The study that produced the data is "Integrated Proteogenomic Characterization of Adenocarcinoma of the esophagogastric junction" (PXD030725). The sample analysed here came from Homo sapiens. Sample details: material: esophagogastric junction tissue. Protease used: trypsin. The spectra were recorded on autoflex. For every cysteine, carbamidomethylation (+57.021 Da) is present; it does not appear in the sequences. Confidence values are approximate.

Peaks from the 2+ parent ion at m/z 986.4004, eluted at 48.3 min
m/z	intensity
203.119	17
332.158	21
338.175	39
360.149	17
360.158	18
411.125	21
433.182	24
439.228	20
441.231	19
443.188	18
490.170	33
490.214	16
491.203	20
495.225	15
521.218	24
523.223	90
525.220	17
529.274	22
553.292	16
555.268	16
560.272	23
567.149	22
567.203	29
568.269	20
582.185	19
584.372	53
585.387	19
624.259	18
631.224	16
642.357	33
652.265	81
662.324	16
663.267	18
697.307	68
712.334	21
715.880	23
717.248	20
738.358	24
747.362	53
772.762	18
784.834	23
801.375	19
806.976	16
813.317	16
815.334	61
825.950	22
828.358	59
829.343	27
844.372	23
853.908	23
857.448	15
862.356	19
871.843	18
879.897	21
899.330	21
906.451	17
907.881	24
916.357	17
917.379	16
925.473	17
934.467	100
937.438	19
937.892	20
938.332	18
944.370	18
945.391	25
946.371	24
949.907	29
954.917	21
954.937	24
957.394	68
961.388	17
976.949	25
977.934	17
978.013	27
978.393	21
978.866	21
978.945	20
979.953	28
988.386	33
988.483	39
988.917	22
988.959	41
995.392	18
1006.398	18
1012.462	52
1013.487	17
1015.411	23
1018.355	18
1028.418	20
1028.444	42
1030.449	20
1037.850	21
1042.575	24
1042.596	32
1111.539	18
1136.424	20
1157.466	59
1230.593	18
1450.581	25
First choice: VMEYEYEAEMEETYR (firm)
Mods: none | Formula: C85H122N18O32S2 | Calculated monoisotopic mass: 1970.7914 Da | Precursor mass error: -2.6 ppm | Share of listed intensity explained: 26% | Protein match: YLP motif-containing protein 1 (YLPM1, P49750) | Taxon: Homo sapiens | Observed mass: 1970.786 Da | Residues the ladder does not order: V1-E3, T13-R15
Ion assignments:
* 439.228 = y3+
* 568.269 = y4+
* 697.307 = y5+
* 828.358 = y6+
* 957.394 = y7+
* 1028.444 = y8+
* 1157.466 = y9+
* 360.158 = b3+
* 523.223 = b4+
* 652.265 = b5+
* 815.334 = b6+
* 944.370 = b7+
* 1015.411 = b8+
* 862.356 = y13-H2O++
* 203.119 = a2+
* 332.158 = a3+
* 495.225 = a4+